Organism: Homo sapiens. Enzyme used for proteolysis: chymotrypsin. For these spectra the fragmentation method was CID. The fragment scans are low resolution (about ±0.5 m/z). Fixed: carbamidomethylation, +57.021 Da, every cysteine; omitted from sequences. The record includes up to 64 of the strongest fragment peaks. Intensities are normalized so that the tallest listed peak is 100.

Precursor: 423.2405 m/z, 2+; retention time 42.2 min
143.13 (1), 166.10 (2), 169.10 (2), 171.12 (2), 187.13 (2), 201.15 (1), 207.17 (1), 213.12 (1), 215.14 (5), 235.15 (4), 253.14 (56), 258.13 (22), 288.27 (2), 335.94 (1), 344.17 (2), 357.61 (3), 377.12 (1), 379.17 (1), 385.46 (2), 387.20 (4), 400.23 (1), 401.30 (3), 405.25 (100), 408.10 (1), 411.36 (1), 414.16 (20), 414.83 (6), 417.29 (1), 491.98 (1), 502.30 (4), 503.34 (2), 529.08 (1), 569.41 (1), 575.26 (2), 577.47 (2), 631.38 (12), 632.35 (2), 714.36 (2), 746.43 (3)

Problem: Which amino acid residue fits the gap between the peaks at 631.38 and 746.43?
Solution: The spacing of 115.05 matches aspartate (D), whose residue mass is 115.03.

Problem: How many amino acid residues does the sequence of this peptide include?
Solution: 7 residues.

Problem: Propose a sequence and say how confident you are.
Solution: VDETLRL
Reliability: 0.99

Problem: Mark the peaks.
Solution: 414.16 = parent-H2O++; 631.38 = y5+; 215.14 = b2+; 502.30 = y4+; 401.30 = y3+; 746.43 = y6+; 714.36 = b6+; 344.17 = b3+; 288.27 = y2+; 632.35 = y5+ M+1

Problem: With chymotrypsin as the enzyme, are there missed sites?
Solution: No cut occurred after L5, so the count is 1.

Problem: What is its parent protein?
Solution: Peroxiredoxin-1 (PRDX1, Q06830), residues 153 to 159; the same sequence is also encoded elsewhere (other genes: 1).

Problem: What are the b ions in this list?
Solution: b2, b3 and b6.

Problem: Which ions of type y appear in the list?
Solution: y2, y3, y4, y5 and y6.